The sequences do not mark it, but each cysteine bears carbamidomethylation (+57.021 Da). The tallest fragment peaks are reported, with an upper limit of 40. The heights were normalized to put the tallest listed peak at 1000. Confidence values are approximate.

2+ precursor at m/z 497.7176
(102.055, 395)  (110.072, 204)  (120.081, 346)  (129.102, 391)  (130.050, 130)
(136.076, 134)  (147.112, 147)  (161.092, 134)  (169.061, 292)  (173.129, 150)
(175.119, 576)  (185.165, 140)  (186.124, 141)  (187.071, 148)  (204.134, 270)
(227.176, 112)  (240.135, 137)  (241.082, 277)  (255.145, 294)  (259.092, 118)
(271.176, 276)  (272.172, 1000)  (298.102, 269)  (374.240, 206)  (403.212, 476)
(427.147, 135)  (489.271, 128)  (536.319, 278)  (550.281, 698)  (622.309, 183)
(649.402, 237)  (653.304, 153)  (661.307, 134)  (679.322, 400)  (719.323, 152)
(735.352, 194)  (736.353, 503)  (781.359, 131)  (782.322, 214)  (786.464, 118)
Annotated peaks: y1 +R at 175.119 | y2 +P at 272.172 | y3 +M at 403.212 | y4 +F at 550.281 | y5 +E at 679.322 | b2 +EG at 187.071 | y2-NH3 at 255.145 | y5-H2O at 661.307 | b2-H2O at 169.061 | b3-H2O at 298.102 | b4-H2O at 427.147 | a1 at 102.055 | internal EE-H2O at 241.082 | internal EE at 259.092 | immonium F at 120.081
Assignment: EGEEFMPR
Confidence in the match: 0.99
Alternative assignments: none in contention
Mods: none | Elemental formula: C42H63N11O15S | Theoretical neutral mass: 993.4226 Da | Explained intensity: 53% | Source protein: NADP-dependent oxidoreductase domain-containing protein (DPMN_014309, A0A9D4S3C2) | Residues: 122-129 | Peptide ends: one end was not made by the enzyme | Order taken from the database: E1-G2

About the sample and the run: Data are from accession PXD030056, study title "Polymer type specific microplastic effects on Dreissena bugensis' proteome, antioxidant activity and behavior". organism=Dreissena rostriformis bugensis. Conditions of this sample: material: digestive gland. Digestion enzyme: trypsin. Tandem mass spectra were obtained on Q Exactive HF-X.